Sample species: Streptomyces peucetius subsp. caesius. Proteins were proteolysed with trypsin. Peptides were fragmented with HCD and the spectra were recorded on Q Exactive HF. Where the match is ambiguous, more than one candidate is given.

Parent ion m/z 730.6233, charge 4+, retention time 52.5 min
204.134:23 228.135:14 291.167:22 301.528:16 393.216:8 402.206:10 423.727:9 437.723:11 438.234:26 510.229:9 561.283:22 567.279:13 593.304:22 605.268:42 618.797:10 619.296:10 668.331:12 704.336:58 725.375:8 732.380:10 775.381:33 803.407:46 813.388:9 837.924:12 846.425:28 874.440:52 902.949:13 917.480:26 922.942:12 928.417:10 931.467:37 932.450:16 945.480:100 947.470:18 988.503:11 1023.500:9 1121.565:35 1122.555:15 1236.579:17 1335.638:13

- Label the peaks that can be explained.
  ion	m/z
y2+	204.13
int NL	228.14
y3+	291.17
b7++	402.21
b8++	437.72
y4+	438.23
y10++	561.28
y5+	567.28
b5+	605.27
y11++	618.80
y11++ 13C	619.30
y12++	668.33
b6+	704.34
b7+	803.41
b8+	874.44
y16++	902.95
a9+	917.48
y17-NH3++	922.94
y17++	931.47
b9+	945.48
y10+	1121.57
y11+	1236.58
y12+	1335.64

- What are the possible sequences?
  AFRDDVVAAIGNQNLVDVRSPDEFSGK [firm]

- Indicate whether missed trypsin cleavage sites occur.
  2 left uncut: after R3 and R19.

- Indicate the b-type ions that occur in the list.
  b5, b6, b7, b8 and b9.

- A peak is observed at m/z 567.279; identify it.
  The signal at m/z 567.279 is annotated y5+: the last 5 residues (EFSGK), charge 1+.